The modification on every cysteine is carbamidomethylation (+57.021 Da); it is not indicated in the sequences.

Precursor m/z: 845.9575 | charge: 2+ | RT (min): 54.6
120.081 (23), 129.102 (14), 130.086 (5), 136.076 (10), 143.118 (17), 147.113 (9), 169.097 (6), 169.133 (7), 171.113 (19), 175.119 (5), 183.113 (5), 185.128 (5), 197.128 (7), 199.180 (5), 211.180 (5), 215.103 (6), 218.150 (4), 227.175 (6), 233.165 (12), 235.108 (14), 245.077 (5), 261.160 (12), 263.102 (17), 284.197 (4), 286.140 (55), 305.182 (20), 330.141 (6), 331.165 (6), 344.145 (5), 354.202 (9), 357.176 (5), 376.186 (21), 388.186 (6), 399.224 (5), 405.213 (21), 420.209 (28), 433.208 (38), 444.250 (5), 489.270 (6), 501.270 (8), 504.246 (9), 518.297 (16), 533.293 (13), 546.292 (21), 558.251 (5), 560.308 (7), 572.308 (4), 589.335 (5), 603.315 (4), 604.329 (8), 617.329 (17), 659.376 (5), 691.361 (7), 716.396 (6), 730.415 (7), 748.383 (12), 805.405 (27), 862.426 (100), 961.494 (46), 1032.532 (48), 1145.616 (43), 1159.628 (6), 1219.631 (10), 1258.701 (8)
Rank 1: GIDFILAVGGGSAIDSAK
How sure: 99%
Mods: none
Molecular formula: C75H123N19O25
Calculated monoisotopic mass: 1689.8938 Da
Matched intensity: 80%
Bond coverage: 16 of 17
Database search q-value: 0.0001
Organism: Acetivibrio thermocellus
Fragment matches: 862.426 y10, 286.140 b3, 1032.532 y12, 961.494 y11, 1145.616 y13, 433.208 b4, 420.209 y4, 805.405 y9, 120.081 immonium F, 376.186 IDF internal, 405.213 a4, 546.292 b5, 305.182 y3, 171.113 b2, 143.118 a2, 263.102 DF internal, 518.297 a5, 129.102 y1-H2O, 235.108 DF-CO internal, 533.293 y5, 233.165 FI-CO internal, 748.383 y8, 261.160 FI internal, 147.113 y1, 1258.701 y14, 604.329 y6, 691.361 y7, 730.415 b7, 489.270 IDFI internal, 227.175 IL internal, 185.128 LA internal, 659.376 b6, 199.180 IL-CO internal, 130.086 y1-NH3, 218.150 y2, 284.197 LAV internal

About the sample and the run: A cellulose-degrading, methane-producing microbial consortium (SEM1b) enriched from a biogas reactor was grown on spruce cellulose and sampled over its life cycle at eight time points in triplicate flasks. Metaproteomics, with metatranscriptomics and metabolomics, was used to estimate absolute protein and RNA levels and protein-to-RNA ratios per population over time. Conditions of this sample: organism: SEM1b microbial consortium (Ruminiclostridium thermocellum, Coprothermobacter proteolyticus, Methanothermobacter thermautotrophicus and others); material: cells from culture; medium: spruce cellulose medium; time: 23 h. Proteolytic enzyme: trypsin. For these measurements the instrument was Q Exactive and fragmentation was done by HCD.